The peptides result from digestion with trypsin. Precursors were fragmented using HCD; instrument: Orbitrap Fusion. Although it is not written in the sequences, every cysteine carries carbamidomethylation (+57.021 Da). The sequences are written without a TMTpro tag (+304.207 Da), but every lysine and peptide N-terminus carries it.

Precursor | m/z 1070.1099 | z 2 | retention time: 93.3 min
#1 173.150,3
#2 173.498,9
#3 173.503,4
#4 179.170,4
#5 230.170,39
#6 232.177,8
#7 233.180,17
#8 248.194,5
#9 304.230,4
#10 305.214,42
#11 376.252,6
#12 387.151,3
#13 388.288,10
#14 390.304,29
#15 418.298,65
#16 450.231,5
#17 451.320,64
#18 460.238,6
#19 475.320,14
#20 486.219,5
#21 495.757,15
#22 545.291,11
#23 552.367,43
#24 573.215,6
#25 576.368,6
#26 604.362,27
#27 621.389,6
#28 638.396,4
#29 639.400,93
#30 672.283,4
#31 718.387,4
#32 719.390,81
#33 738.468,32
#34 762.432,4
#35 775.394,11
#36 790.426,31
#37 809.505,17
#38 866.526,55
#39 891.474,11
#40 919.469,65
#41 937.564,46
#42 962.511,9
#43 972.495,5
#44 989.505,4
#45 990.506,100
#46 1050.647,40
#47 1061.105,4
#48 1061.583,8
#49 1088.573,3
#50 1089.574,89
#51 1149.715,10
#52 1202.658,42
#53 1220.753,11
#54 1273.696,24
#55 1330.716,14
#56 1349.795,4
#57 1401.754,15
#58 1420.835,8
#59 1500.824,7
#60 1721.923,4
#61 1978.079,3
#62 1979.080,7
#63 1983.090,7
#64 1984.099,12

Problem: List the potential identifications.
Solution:
1. LGEDAEAVLAGAVSTK (0.99)

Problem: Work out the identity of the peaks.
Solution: 305.214 -> whole tag, 387.151 -> int. DAEA, 390.304 -> a1, 418.298 -> b1, 451.320 -> y1, 475.320 -> b2, 552.367 -> y2, 576.368 -> a3, 604.362 -> b3, 621.389 -> y3-H2O, 639.400 -> y3, 719.390 -> b4, 738.468 -> y4, 762.432 -> a5, 790.426 -> b5, 809.505 -> y5, 866.526 -> y6, 891.474 -> a6, 919.469 -> b6, 937.564 -> y7, 962.511 -> a7, 972.495 -> b7-H2O, 990.506 -> b7, 1050.647 -> y8, 1061.105 -> parent-H2O²⁺, 1061.583 -> a8, 1089.574 -> b8, 1149.715 -> y9, 1202.658 -> b9, 1220.753 -> y10, 1273.696 -> b10, 1330.716 -> b11, 1349.795 -> y11, 1401.754 -> b12, 1420.835 -> y12, 1500.824 -> b13, 1721.923 -> y15

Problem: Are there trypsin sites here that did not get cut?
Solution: None were missed.

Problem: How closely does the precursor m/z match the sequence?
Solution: The calculated value is m/z 1070.1113, and the resulting error is -1.3 ppm.